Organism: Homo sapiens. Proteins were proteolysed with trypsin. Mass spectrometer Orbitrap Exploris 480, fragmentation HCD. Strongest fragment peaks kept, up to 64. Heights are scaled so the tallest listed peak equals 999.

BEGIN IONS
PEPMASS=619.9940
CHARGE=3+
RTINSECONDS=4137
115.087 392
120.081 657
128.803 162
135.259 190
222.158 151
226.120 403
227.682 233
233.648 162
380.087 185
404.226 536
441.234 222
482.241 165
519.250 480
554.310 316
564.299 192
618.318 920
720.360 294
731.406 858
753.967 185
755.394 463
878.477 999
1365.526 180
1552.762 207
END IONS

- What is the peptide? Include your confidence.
  PTELLSNPQFIVDGATR - 0.99

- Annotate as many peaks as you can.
  878.477: y8
618.318: y6
731.406: y7
120.081: imm(F)
404.226: y4
519.250: y5
755.394: b7
226.120: int. PQ
554.310: b5
441.234: b4

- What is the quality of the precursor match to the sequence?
  Calc. m/z 619.9950, error -1.6 ppm.

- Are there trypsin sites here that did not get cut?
  No site was missed.

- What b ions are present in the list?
  b4, b5 and b7.